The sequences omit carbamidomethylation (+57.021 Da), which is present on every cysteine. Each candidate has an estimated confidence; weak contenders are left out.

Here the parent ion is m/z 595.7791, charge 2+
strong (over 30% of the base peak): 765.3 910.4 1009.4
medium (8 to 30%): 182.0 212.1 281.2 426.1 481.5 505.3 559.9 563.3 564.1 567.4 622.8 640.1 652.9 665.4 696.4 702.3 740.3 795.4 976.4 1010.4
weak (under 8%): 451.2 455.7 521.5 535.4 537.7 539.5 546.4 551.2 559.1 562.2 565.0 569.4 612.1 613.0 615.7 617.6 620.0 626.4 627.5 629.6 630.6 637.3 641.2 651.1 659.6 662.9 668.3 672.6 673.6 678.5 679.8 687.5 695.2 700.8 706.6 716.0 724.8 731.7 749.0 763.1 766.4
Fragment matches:
- 182.0: y(1)
- 281.2: y(2)
- 451.2: y(4)
- 668.3: y(6)
- 765.3: y(7)
- 976.4: y(9)
- 426.1: b(4)
- 740.3: b(7)
- 910.4: b(9)
- 1009.4: b(10)
- 505.3: b(5)-H2O
- 562.2: b(6)-H2O
- 563.3: b(6)-NH3
- 766.4: y(7) iso1
- 1010.4: b(10) iso1
Putative peptide: DVPNPGCGLVY (confidence 99%)
Molecular formula: C52H79N13O17S; Bonds covered: 6 of 10; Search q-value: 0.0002; Protein match: Uncharacterized oxidoreductase C26H5.09c (SPAC26H5.09c, O13991); Protein positions: 169-179; Species: Schizosaccharomyces pombe; Order not shown by the fragments: D1-V2, P3-N4, G6-C7, G8-L9

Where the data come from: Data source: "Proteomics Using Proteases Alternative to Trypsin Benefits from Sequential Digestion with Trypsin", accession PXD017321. Species: Schizosaccharomyces pombe OY26. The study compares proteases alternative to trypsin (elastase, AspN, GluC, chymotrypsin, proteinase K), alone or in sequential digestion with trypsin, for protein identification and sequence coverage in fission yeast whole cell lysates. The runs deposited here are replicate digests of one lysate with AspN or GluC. The sample: strain: oy26; material: whole cell lysate; extract: in-gel digest with AspN. Digestion protease: Asp-N. Fragment spectra were generated by CID and measured on LTQ Orbitrap Elite. Expect fragment mass errors of up to 0.5 m/z.